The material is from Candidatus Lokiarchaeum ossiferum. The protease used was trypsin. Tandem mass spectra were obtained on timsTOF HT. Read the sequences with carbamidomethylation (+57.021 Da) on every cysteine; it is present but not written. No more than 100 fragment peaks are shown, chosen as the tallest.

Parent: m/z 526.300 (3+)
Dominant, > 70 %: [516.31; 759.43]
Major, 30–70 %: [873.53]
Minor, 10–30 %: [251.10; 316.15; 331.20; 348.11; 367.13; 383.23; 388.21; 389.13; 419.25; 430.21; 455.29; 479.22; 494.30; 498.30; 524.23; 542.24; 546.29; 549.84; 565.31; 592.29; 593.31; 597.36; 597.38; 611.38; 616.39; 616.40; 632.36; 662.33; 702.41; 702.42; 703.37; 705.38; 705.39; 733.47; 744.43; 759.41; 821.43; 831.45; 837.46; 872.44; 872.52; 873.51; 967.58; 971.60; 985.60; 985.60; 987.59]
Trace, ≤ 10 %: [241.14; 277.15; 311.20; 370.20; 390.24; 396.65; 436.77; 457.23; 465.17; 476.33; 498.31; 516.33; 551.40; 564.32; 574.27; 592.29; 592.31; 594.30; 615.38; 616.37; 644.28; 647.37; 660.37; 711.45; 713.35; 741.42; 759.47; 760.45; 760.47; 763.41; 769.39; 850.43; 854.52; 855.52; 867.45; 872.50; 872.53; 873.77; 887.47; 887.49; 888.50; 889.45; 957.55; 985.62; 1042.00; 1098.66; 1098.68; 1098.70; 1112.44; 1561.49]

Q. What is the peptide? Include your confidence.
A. SDYLLLLGSVPGSKK
Conf.: almost certain, 99%
Runners-up: none in contention

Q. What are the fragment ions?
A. 419.25 -> y4, 516.31 -> y5, 615.38 -> y6, 702.41 -> y7, 759.43 -> y8, 872.52 -> y9, 436.77 -> y9 2+, 985.60 -> y10, 1098.68 -> y11, 549.84 -> y11 2+, 479.22 -> b4, 592.29 -> b5, 705.38 -> b6, 498.30 -> y5-H2O, 597.38 -> y6-H2O, 741.42 -> y8-H2O, 854.52 -> y9-H2O, 967.58 -> y10-H2O, 348.11 -> b3-H2O, 390.24 -> int(YLL), 855.52 -> y9-H2O 13C